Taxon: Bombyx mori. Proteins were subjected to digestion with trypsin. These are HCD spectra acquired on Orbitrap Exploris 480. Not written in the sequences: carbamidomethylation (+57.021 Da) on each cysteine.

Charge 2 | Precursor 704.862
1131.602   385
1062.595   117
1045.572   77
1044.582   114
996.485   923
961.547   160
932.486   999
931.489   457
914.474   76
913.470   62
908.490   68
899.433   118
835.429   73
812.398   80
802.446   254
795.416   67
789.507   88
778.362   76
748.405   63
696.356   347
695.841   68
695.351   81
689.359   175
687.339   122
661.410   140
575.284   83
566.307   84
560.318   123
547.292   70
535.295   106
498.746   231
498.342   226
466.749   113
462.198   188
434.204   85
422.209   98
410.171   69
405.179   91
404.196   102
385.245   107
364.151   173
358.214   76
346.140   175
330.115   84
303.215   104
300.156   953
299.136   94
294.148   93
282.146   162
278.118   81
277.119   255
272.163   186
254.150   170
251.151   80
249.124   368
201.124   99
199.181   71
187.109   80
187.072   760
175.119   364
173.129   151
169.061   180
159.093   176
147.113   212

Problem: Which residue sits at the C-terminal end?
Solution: Lysine, written K.

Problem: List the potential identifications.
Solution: EGLIPSNYIQM[+15.9949]K
Posterior probability: 99%

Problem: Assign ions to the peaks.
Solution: {"932.49": "y8-64", "300.16": "b3", "996.49": "y8", "187.07": "b2", "696.36": "p-17^2+", "498.75": "y8^2+", "147.11": "y1", "462.20": "internal-PSNY", "272.16": "a3", "169.06": "b2-18", "282.15": "b3-18", "899.43": "y7", "466.75": "y8-64^2+", "535.30": "y4", "404.20": "y3-18", "422.21": "y3", "299.14": "internal-PSN", "294.15": "y2", "405.18": "y3-17", "575.28": "internal-PSNYI", "812.40": "y6", "1045.57": "y9-64", "835.43": "y7-64", "748.41": "y6-64"}

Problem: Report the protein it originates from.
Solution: DRK (DRK, F2XHI6), residues 45 to 56.